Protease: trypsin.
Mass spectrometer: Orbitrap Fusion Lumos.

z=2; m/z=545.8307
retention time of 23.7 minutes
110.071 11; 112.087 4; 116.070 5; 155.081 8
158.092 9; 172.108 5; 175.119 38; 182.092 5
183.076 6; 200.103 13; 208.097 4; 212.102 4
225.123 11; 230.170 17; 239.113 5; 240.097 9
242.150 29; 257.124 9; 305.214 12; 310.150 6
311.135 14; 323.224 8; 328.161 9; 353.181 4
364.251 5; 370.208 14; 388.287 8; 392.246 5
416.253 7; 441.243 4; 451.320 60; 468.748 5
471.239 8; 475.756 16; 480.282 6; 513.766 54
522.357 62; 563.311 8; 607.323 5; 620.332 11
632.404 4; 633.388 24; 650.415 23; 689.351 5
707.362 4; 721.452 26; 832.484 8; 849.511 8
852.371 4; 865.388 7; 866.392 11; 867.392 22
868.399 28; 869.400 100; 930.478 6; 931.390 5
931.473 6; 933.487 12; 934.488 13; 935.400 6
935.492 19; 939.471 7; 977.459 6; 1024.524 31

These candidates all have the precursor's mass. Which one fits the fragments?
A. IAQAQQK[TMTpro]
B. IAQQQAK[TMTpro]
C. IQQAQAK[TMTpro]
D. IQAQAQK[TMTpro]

(C)
Matched b and y ions per candidate: 1 for A, 4 for B, 8 for C and 5 for D.

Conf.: secure
Peak labels:
y1 451.320
y2 522.357
y3 650.415
y4 721.452
y5 849.511
b2 242.150
b3 370.208
b4 441.243
y3-18 632.404
y3-17 633.388
y5-17 832.484
b2-17 225.123
b3-17 353.181
internal QQA 328.161
intact tag 305.214